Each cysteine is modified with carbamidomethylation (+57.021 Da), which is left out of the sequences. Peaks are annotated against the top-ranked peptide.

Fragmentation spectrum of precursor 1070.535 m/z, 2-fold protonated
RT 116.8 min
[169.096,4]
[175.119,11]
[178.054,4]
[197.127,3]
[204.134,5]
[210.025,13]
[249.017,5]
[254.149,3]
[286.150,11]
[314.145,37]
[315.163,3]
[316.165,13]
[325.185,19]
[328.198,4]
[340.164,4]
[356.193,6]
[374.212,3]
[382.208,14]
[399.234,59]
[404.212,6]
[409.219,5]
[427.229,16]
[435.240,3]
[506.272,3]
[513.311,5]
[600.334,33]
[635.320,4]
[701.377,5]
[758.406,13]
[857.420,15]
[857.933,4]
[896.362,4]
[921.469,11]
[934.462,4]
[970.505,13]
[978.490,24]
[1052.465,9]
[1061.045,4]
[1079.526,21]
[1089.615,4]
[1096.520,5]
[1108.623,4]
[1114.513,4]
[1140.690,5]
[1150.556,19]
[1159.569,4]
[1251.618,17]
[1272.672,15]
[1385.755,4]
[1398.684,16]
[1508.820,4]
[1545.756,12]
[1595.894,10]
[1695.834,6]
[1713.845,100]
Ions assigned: y2 at 204.134; y4 at 404.212; y6 at 600.334; y7 at 701.377; y8 at 758.406; y9 at 921.469; y10 at 978.490; y11 at 1079.526; y12 at 1150.556; y13 at 1251.618; y14 at 1398.684; y15 at 1545.756; y17 at 1713.845; y17++ at 857.420; b5 at 314.145; b6 at 427.229; y3-H2O at 315.163; y17-H2O at 1695.834; b6-H2O at 409.219; b7-H2O at 506.272; a5 at 286.150; a6 at 399.234; internal PA at 169.096; internal PV at 197.127; internal PAF at 316.165; internal PAFFTA at 635.320
Peptide call: AGGAGIPAFFTATGYGTPVAEGK (confident)
Explained intensity: 71% | Protein match: 3-oxoadipate CoA-transferase (dhcA, Q9I2B0) | Residues: 112-134 | Precursor neutral mass: 2139.055 Da | Order taken from the database: A1-G5, P7-A8, P18-V19, A20-E21, G22-K23

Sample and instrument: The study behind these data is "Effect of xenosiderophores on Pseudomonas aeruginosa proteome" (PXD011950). Sample: Pseudomonas aeruginosa PAO1. Sample details: strain: PAO1; material: cell lysate; medium: iron-starvation medium. The digestion used trypsin. These spectra were measured on Q Exactive.